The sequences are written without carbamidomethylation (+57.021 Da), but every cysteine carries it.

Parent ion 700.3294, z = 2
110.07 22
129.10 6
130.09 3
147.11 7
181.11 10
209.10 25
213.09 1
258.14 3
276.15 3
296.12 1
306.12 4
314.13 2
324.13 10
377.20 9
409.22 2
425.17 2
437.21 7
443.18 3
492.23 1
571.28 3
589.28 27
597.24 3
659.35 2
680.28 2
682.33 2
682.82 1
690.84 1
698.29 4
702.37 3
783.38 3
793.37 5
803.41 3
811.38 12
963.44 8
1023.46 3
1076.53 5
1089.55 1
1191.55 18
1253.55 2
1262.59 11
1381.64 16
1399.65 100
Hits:
  HADICTLPDTEK (0.99)
Chemical formula: C58H94N16O22S; Share of listed intensity explained: 93%; Bonds covered: 11 of 11; From protein: Albumin (ALB, P02769); Protein positions: 533-544; Measured neutral mass: 1398.644 Da; Order not shown by the fragments: none
Peak identities:
| m/z | ion |
|---|---|
| 147.11 | y1 |
| 276.15 | y2 |
| 377.20 | y3 |
| 492.23 | y4 |
| 589.28 | y5 |
| 702.37 | y6 |
| 803.41 | y7 |
| 963.44 | y8 |
| 1076.53 | y9 |
| 1191.55 | y10 |
| 1262.59 | y11 |
| 209.10 | b2 |
| 324.13 | b3 |
| 437.21 | b4 |
| 597.24 | b5 |
| 698.29 | b6 |
| 811.38 | b7 |
| 1023.46 | b9 |
| 1253.55 | b11 |
| 129.10 | y1-H2O |
| 130.09 | y1-NH3 |
| 258.14 | y2-H2O |
| 571.28 | y5-H2O |
| 306.12 | b3-H2O |
| 680.28 | b6-H2O |
| 793.37 | b7-H2O |
| 181.11 | a2 |
| 409.22 | a4 |
| 783.38 | a7 |
| 1399.65 | p |
| 213.09 | int. PD |
| 296.12 | int. PDT-H2O |
| 314.13 | int. PDT |
| 443.18 | int. PDTE |
| 110.07 | immonium H |

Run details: The biological source of the sample is Arabidopsis thaliana. Recorded for this sample: strain: Col-0; material: root; treatment: biotin 150 µM, 1 h; extract: streptavidin pull-down of biotinylated proteins. The protease here was trypsin. Instrument for these spectra: Q Exactive HF. Fragments with a clear isotope pattern were recalculated as singly charged ions.